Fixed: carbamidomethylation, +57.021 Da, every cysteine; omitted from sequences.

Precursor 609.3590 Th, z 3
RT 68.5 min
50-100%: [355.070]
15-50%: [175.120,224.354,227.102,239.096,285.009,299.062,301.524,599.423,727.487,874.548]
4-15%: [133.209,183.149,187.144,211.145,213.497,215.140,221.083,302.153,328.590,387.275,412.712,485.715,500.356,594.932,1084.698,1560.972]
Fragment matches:
175.12,y1 +R
387.28,y3 +LV
500.36,y4 +L
599.42,y5 +V
727.49,y6 +Q
874.55,y7 +F
1084.70,y9 +PL
215.14,b2 +LT
187.14,a2
302.15,internal PGF
Peptide candidates:
1. LTPEPGFPLFQVLLVR (0.99)
Modified residues: none
Elemental formula: C89H140N20O21
Monoisotopic mass: 1825.0502 Da
Precursor mass error: +2.7 ppm
Bonds covered: 8 of 15
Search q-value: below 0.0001
Stretches of unproven order: L1-T2, P3-F7, P8-L9, L14-V15

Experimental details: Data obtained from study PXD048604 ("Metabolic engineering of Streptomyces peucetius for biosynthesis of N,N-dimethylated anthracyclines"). The sample material stems from Streptomyces peucetius subsp. caesius. Digestion of the proteins employed trypsin. The fragmentation method was HCD, and the measurements were made on Q Exactive HF.